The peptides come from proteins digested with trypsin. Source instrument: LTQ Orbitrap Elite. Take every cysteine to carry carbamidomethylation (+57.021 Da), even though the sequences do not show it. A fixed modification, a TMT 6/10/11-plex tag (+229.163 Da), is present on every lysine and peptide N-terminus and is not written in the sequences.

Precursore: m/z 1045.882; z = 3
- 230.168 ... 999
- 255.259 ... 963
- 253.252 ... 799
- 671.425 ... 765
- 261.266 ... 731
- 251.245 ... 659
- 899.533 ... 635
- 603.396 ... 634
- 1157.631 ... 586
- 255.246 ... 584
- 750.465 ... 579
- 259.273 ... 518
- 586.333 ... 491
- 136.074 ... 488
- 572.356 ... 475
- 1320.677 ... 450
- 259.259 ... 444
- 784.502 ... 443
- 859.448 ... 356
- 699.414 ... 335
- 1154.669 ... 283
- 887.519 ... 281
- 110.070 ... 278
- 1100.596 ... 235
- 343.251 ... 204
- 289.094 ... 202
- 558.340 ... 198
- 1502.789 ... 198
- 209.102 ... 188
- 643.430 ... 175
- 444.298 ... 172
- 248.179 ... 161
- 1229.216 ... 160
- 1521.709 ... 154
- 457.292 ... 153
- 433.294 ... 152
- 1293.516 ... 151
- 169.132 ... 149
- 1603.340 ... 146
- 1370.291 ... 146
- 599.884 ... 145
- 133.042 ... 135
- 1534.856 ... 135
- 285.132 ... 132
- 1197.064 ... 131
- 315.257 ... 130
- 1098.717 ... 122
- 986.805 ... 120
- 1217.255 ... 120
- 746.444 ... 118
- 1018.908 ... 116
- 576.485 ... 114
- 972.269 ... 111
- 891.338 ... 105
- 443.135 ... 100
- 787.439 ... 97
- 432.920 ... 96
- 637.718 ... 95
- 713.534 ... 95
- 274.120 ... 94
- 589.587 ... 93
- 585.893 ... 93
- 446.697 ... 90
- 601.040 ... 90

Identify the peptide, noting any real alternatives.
{"LTQVIDGGSGYLCQMEPVAHFGLGK": "high"}

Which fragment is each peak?
  110.070 imm H
  133.042 imm C(cam)
  136.074 imm Y
  230.168 cleaved tag
  315.257 a1
  343.251 b1
  433.294 y2
  444.298 b2
  572.356 b3
  603.396 y4
  643.430 a4
  671.425 b4
  750.465 y5
  784.502 b5
  887.519 y6
  899.533 b6
  1100.596 b9
  1154.669 y9
  1157.631 b10
  1320.677 b11